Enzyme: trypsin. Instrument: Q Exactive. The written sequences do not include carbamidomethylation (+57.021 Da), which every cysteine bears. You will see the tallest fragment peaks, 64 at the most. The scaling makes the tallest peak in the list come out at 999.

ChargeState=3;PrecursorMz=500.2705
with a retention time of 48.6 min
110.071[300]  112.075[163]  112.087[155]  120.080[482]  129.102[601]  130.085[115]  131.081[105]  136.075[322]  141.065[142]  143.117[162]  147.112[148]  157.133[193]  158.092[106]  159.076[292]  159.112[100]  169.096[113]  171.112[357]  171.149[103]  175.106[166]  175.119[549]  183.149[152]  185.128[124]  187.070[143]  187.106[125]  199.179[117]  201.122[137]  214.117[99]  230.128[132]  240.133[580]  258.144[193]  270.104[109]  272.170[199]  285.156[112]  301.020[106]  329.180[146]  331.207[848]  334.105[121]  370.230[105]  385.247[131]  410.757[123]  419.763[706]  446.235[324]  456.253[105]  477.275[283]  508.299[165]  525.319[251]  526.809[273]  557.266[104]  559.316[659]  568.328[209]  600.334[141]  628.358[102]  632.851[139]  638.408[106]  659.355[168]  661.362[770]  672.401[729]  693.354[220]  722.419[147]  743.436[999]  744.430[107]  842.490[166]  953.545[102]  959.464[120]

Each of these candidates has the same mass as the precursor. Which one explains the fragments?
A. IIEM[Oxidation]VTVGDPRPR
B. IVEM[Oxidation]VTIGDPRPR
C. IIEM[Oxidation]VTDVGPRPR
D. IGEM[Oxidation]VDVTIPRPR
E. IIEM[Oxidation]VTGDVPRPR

Answer D: IGEM[Oxidation]VDVTIPRPR. Compare the matched b and y ions: 4 for A, 5 for B, 4 for C, 12 for D and 4 for E.

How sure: 99%
Peaks accounted for: R-17 immonium = 112.087 | a2 = 143.117 | y1-17 = 158.092 | b2 = 171.112 | y1 = 175.119 | y2 = 272.170 | int. GEM[Oxidation] = 334.105 | y6(2+) = 370.230 | y7-18(2+) = 410.757 | y7(2+) = 419.763 | y8(2+) = 477.275 | y4-17 = 508.299 | y4 = 525.319 | y9(2+) = 526.809 | y10-64(2+) = 568.328 | y10(2+) = 600.334 | y5 = 638.408 | y12-64(2+) = 661.362 | y12(2+) = 693.354 | y6-17 = 722.419 | y8 = 953.545
Looks chimeric with: ASVALLDGVR [z=2] - b2 = 159.076 | b3 = 258.144 | b4 = 329.180 | y3 = 331.207 | y4 = 446.235 | y5 = 559.316 | y6 = 672.401 | y7 = 743.436